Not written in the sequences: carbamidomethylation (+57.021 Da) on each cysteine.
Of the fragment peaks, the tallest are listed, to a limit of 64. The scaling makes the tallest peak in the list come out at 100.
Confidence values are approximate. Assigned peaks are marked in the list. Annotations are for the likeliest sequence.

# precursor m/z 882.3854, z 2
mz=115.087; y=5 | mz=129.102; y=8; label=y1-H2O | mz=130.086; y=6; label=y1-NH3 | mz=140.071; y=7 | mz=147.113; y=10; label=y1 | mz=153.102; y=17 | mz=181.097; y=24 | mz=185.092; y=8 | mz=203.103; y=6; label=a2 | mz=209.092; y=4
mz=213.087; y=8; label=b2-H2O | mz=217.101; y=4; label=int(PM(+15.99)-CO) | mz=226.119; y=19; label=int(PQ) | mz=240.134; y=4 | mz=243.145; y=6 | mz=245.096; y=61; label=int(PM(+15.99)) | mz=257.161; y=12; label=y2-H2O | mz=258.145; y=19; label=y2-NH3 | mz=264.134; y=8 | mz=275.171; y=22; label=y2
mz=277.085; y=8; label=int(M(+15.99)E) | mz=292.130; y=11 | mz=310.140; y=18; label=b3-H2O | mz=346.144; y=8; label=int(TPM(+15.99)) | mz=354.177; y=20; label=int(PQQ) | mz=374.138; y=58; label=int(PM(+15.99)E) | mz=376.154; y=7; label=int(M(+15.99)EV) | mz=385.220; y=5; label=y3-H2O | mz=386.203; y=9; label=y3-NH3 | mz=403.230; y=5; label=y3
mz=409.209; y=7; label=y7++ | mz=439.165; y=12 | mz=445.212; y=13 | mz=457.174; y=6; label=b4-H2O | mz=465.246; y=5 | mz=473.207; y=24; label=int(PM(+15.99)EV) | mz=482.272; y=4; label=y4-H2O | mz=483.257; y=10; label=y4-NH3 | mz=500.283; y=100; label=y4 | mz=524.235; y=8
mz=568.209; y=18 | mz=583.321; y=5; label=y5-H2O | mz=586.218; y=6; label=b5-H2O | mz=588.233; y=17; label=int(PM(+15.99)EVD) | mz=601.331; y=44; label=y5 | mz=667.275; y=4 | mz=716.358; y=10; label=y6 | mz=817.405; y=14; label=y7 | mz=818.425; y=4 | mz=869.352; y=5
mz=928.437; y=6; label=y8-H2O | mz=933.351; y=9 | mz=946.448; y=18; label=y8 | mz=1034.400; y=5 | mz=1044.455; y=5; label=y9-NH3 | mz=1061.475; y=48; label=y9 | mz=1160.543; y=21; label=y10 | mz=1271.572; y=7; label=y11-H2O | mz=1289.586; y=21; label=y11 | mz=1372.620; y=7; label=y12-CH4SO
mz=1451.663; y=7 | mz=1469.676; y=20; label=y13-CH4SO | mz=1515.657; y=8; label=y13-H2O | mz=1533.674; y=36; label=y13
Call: ETPM(+15.99)EVDETDTPQQK [99%]
PTMs: oxidation on M4
Molecular formula: C71H114N18O32S
Monoisotopic mass: 1762.7567 Da
Measured neutral mass: 1762.756 Da

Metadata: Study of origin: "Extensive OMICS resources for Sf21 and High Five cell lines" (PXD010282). Organisms in this study: Spodoptera frugiperda and Trichoplusia ni. Proteins were proteolysed with trypsin. Multiply charged fragments may be listed at their singly charged m/z, since the data were charge-deconvoluted.